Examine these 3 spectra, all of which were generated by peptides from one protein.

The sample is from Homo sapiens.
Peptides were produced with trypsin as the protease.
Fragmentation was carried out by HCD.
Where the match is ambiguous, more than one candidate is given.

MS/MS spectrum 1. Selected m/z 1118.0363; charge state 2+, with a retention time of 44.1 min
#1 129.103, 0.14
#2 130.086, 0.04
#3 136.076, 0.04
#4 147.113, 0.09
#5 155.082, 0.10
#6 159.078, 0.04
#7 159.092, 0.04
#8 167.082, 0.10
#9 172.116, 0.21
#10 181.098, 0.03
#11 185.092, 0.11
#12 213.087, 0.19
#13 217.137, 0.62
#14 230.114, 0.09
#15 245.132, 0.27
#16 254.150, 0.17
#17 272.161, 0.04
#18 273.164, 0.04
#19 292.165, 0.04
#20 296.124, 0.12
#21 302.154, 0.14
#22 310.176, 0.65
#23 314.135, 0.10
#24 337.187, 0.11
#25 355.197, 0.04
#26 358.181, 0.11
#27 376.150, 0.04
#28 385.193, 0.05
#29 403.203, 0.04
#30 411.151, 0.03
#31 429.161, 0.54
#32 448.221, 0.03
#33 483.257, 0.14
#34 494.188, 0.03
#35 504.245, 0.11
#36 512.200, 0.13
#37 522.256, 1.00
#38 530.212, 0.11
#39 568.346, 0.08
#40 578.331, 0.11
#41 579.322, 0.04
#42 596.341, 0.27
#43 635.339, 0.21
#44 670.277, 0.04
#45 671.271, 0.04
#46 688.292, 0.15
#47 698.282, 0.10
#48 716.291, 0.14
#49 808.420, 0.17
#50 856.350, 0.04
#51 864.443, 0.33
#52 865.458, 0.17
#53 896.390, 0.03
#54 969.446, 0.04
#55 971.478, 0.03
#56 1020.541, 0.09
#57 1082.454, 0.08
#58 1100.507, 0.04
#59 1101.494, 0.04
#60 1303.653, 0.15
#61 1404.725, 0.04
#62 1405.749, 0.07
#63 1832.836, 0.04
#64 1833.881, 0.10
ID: MLGTPSEDTWPGVTQLPDYK
Chance of being right: 99%
Assignments:
| m/z | ion |
|---|---|
| 147.113 | y1 |
| 310.176 | y2 |
| 522.256 | y4 |
| 635.339 | y5 |
| 864.443 | y7 |
| 1020.541 | y9 |
| 1303.653 | y11 |
| 1404.725 | y12 |
| 245.132 | b2 |
| 302.154 | b3 |
| 403.203 | b4 |
| 129.103 | y1-H2O |
| 130.086 | y1-NH3 |
| 292.165 | y2-H2O |
| 504.245 | y4-H2O |
| 385.193 | b4-H2O |
| 217.137 | a2 |
| 155.082 | int PG |
| 159.078 | int GT |
| 167.082 | int PS-H2O |
| 185.092 | int PS |
| 213.087 | int PD |
| 230.114 | int TQ |
| 254.150 | int PGV |
| 272.161 | int LGT |
| 296.124 | int PSE-H2O |
| 314.135 | int PSE |
| 355.197 | int PGVT |
| 376.150 | int PDY |
| 429.161 | int PSED |
| 483.257 | int PGVTQ |
| 530.212 | int PSEDT |
| 596.341 | int PGVTQL |
| 716.291 | int PSEDTW |
| 136.076 | Imm-Y |
| 159.092 | Imm-W |

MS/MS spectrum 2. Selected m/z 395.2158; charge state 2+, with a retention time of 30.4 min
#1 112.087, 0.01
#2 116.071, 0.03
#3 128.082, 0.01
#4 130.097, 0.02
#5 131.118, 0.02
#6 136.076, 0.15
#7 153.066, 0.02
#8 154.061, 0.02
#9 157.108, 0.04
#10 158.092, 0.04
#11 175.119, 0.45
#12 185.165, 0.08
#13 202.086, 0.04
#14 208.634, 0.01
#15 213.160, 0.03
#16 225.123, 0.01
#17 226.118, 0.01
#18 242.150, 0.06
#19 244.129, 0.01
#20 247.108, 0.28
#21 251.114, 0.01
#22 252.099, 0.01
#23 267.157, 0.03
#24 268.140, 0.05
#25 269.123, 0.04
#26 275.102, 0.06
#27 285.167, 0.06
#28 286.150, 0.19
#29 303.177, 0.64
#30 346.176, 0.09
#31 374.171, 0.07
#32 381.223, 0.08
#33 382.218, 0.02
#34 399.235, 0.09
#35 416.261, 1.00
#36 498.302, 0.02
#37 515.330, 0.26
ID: [-17.0265]-QYVLQR
Chance of being right: 95%
Assignments:
| m/z | ion |
|---|---|
| 175.119 | y1 |
| 303.177 | y2 |
| 416.261 | y3 |
| 515.330 | y4 |
| 275.102 | b2 |
| 374.171 | b3 |
| 157.108 | y1-H2O |
| 158.092 | y1-NH3 |
| 285.167 | y2-H2O |
| 286.150 | y2-NH3 |
| 399.235 | y3-NH3 |
| 498.302 | y4-NH3 |
| 247.108 | a2 |
| 346.176 | a3 |
| 185.165 | int VL-CO |
| 213.160 | int VL |
| 242.150 | int LQ |
| 112.087 | Imm-R-NH3 |
| 136.076 | Imm-Y |

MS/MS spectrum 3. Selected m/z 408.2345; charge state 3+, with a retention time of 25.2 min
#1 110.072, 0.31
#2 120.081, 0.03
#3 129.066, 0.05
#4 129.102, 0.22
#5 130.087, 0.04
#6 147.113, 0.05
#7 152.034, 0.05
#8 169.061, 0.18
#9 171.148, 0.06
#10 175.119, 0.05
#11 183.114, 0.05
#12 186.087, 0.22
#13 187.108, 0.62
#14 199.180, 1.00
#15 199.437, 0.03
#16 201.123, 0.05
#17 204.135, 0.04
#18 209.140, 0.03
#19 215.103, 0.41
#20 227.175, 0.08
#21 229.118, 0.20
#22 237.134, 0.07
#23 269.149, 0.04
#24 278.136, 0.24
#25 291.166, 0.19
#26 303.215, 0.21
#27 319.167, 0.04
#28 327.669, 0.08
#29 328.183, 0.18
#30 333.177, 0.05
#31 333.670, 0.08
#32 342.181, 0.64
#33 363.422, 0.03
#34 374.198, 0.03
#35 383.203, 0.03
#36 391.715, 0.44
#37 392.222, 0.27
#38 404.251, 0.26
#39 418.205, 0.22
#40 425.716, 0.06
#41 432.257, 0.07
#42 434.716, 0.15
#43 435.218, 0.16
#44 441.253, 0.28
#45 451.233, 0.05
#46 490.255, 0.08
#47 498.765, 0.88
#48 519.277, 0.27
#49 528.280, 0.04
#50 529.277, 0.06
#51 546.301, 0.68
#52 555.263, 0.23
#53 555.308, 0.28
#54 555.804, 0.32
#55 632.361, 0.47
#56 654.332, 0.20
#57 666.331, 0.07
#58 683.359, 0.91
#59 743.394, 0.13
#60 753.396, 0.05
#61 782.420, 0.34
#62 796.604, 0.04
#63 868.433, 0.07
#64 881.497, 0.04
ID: LLDVVHNERK
Chance of being right: 99%
Assignments:
| m/z | ion |
|---|---|
| 147.113 | y1 |
| 303.215 | y2 |
| 432.257 | y3 |
| 546.301 | y4 |
| 683.359 | y5 |
| 342.181 | y5++ |
| 782.420 | y6 |
| 391.715 | y6++ |
| 881.497 | y7 |
| 441.253 | y7++ |
| 498.765 | y8++ |
| 555.308 | y9++ |
| 227.175 | b2 |
| 129.102 | y1-H2O |
| 130.087 | y1-NH3 |
| 529.277 | y4-NH3 |
| 666.331 | y5-NH3 |
| 333.177 | y5-H2O++ |
| 333.670 | y5-NH3++ |
| 383.203 | y6-NH3++ |
| 490.255 | y8-NH3++ |
| 199.180 | a2 |
| 187.108 | int DV-CO |
| 201.123 | int LD-CO |
| 209.140 | int VH-CO |
| 215.103 | int DV |
| 229.118 | int LD |
| 237.134 | int VH |
| 451.233 | int DVVH |
| 110.072 | Imm-H |

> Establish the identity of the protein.
Cyclin-dependent kinase 3 (CDK3, Q00526).

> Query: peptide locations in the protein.
LLDVVHNERK (66-75), MLGTPSEDTWPGVTQLPDYK (218-237), QYVLQR (297-302).

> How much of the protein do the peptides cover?
36 of 305 residues, which is 12%.